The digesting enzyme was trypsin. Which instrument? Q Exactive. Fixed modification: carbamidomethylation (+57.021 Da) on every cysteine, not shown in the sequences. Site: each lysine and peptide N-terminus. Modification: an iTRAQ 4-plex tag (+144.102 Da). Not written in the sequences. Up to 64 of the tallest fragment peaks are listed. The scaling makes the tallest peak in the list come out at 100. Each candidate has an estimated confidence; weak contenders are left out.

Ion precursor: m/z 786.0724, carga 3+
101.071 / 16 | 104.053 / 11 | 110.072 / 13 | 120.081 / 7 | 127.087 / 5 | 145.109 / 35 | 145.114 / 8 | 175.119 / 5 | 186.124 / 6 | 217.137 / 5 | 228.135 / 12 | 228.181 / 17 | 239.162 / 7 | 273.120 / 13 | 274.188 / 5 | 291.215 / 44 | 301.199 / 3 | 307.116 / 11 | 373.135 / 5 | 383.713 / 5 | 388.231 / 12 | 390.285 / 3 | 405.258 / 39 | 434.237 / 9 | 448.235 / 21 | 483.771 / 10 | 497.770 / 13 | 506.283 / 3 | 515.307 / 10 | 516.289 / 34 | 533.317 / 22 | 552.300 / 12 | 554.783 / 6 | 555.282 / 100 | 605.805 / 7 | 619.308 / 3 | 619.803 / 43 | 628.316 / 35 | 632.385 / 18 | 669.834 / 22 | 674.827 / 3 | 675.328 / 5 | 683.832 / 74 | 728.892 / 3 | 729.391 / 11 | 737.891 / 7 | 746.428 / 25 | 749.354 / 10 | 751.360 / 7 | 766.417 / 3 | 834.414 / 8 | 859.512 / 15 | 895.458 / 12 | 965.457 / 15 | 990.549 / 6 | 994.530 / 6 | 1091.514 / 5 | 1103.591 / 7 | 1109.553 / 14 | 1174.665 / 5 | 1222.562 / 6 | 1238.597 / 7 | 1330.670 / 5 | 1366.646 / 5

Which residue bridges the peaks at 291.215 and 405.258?
The residue mass of asparagine (N) is 114.043, which matches the gap of 114.043.

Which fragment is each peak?
- 291.22: y1 +K
- 405.26: y2 +N
- 533.32: y3 +Q
- 632.39: y4 +V
- 746.43: y5 +N
- 859.51: y6 +L
- 990.55: y7 +M
- 766.42: b4
- 383.71: b4^2
- 895.46: b5 +E
- 448.24: b5^2
- 994.53: b6 +V
- 497.77: b6^2
- 1109.55: b7 +D
- 555.28: b7^2
- 1238.60: b8 +E
- 619.80: b8^2
- 1366.65: b9 +Q
- 683.83: b9^2
- 749.35: b10^2 +M
- 274.19: y1-NH3
- 388.23: y2-NH3
- 515.31: y3-H2O
- 516.29: y3-NH3
- 674.83: b9-H2O^2
- 228.14: int(LN)
- 373.14: int(DEQ)
- 101.07: imm. Q
- 104.05: imm. M
- 145.11: whole tag

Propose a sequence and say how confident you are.
MSMKEVDEQMLNVQNK (0.99)

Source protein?
Tubulin beta-4B chain (Tubb4b, P68372), residues 321 to 336; it is shared, with other genes numbering 3.

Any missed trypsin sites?
1 left uncut: after K4.